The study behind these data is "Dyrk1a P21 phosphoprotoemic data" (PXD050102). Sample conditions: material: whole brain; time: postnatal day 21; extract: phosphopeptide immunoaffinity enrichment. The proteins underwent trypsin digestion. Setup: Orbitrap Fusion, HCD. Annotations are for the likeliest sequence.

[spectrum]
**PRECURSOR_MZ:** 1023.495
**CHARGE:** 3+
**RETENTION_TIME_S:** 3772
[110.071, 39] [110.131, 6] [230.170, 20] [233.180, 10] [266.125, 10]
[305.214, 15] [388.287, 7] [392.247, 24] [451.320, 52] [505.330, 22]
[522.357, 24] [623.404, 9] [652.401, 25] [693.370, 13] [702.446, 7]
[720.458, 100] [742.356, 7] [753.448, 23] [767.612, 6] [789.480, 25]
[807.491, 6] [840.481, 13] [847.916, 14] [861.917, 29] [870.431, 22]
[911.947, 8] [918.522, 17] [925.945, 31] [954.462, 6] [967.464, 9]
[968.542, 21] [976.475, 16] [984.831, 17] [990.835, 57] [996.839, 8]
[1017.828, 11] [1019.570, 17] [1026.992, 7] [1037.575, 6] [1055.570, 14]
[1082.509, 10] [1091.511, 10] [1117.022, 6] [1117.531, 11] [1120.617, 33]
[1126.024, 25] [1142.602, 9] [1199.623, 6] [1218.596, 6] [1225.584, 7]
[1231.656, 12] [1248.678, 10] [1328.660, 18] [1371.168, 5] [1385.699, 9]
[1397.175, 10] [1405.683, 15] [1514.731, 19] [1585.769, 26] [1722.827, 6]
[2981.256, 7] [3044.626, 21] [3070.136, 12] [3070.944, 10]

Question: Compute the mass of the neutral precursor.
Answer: The expression (m/z − 1.00728) × 3 evaluates to 3067.463 Da.

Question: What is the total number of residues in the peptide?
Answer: The peptide is 23 residues long.

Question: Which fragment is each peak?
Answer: y1 451.320; y2 522.357; y3 623.404; y4 720.458; y8 1218.596; y10^2 742.356; b1 392.247; b2 505.330; b3 652.401; b4 753.448; b5 840.481; b6 968.542; b7 1055.570; b8 1142.602; b9 1199.623; b10 1328.660; b11 1385.699; b12 1514.731; b13 1585.769; b14 1722.827; b14^2 861.917; b15^2 925.945; b16^2 976.475; b17^2 1026.992; b18^2 1091.511; y4-H2O 702.446; y5-H3PO4 789.480; y5-NH3 870.431; y6-H3PO4 918.522; y7-H3PO4 1019.570; y8-H3PO4 1120.617; y9-H3PO4 1248.678; y10-H3PO4^2 693.370; b16-H2O^2 967.464; b18-H2O^2 1082.509; b19-H3PO4^2 1126.024; parent-H3PO4^3 990.835; parent-NH3^3 1017.828; int HQ 266.125; imm(H) 110.071; cleaved tag 305.214

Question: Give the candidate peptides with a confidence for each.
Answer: {"[TMTpro]-SLFTSQSSGEGEAHQTTES[Phospho]PTAK[TMTpro]": 0.98}

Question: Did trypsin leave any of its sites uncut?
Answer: No missed sites.